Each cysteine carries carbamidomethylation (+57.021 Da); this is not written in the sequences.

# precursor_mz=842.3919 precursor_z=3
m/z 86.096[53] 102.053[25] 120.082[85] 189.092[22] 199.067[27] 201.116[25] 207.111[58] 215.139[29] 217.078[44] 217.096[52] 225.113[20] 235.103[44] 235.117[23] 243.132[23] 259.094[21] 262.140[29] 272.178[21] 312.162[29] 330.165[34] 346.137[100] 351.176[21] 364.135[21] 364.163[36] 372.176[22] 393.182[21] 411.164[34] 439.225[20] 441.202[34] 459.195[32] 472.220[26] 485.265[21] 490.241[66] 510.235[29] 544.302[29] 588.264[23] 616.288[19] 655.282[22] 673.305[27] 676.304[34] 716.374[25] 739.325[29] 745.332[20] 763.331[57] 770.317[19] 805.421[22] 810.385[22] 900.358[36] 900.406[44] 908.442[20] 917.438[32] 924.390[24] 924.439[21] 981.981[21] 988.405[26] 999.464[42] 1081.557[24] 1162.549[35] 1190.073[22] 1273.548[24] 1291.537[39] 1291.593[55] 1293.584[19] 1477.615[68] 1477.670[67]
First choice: FSELSEELLWEYVHSGEPMDK (prob. 90%)
Formula: C114H165N25O38S
Calculated monoisotopic mass: 2524.1468 Da
Mass error: +2.8 ppm
Matched intensity: 48%
Neutral mass: 2524.154 Da
Annotation:
ion	m/z
immonium L/I	86.096
immonium F	120.082
a2	207.111
b2-18	217.096
internal-EE	259.094
y2	262.140
internal-SEL	330.165
b3-18	346.137
internal-EEL	372.176
y3	393.182
internal-HSGE	411.164
y4-18	472.220
internal-EELL	485.265
y4	490.241
y6	676.304
y12^2	739.325
y7-18	745.332
y7	763.331
y8	900.406
b8-18	917.438
y9	999.464
y11-18	1273.548
y11	1291.537
y12	1477.615

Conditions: The sample material stems from Homo sapiens. Experimental condition: material: induced pluripotent stem cells; strain: 32R1-P32. enzyme=trypsin. What were the spectra measured on? TripleTOF 5600.